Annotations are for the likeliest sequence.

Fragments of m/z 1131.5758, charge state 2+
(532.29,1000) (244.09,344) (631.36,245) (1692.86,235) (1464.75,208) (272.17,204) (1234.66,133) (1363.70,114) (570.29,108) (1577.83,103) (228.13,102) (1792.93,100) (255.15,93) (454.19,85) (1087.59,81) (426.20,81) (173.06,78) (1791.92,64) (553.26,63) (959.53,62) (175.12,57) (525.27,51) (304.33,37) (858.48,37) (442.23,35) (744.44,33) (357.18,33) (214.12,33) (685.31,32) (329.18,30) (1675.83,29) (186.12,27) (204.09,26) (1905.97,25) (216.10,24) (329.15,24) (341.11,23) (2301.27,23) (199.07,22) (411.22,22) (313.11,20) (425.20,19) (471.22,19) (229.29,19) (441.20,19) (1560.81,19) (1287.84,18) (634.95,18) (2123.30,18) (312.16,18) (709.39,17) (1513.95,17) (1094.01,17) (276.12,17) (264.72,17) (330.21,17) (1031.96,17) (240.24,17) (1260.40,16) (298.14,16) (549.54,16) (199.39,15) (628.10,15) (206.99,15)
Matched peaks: y1+ +R (175.12), y2+ +P (272.17), y4+ +PY (532.29), y5+ +V (631.36), y6+ +L (744.44), y7+ +N (858.48), y8+ +T (959.53), y9+ +Q (1087.59), y10+ +F (1234.66), y11+ +E (1363.70), y12+ +T (1464.75), y13+ +I (1577.83), y14+ +D (1692.86), y15+ +V (1791.92), y16+ +N (1905.97), b2+ +DG (173.06), b3+ +A (244.09), b4+ +L (357.18), b5+ +N (471.22), b6+ +V (570.29), b7+ +D (685.31), y2-NH3+ (255.15), y13-NH3+ (1560.81), y14-NH3+ (1675.83), b5-NH3+ (454.19), b6-NH3+ (553.26), a3+ (216.10), a4+ (329.18), internal NV-CO (186.12), internal NV (214.12), internal LN (228.13), internal NVD (329.15), internal LNVD (442.23), y15+ M+1 (1792.93)
Putative peptide: DGALNVDITEFQTNLVPYPR, probability 50%; DGALNVDLTEFQTNLVPYPR, probability 50%

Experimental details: The peptides result from digestion with trypsin. Source instrument: Q Exactive.